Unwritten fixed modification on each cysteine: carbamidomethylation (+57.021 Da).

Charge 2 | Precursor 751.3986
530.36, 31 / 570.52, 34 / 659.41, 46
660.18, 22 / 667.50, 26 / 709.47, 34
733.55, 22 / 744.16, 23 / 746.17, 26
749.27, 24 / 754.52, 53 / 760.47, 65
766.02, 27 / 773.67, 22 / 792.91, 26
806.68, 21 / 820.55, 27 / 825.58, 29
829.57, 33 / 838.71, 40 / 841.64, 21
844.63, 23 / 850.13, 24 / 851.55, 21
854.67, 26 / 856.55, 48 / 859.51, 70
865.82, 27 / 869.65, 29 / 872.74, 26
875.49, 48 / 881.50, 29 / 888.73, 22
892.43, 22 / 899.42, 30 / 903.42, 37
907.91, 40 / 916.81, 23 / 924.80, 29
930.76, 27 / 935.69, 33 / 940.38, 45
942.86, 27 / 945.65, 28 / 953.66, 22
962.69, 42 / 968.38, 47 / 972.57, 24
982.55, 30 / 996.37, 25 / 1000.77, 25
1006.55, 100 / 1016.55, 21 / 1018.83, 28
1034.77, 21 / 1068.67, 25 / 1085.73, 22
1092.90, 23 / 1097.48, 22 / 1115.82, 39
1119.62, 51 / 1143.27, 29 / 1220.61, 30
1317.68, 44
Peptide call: AIPTLFVTEPEER
Chance of being right: 99%
Lower-ranked matches: nothing close
Modifications: none | Calculated monoisotopic mass: 1500.7824 Da | Matched intensity: 24% | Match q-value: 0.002 | Protein's organism: Pogona vitticeps | Neutral mass: 1500.783 Da | Stretches of unproven order: A1-I2, P10-R13
Marked peaks: 530.36 y4; 659.41 y5; 760.47 y6; 825.58 b8-H2O; 859.51 y7; 972.57 b9; 1006.55 y8; 1119.62 y9; 1220.61 y10; 1317.68 y11

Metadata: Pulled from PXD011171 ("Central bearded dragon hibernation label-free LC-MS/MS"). Biological source: Pogona vitticeps. The protein sample was treated with trypsin for digestion. The mass spectrometer used for acquisition was Orbitrap Fusion Lumos. Fragment masses are of low resolution, good to about 0.5 m/z.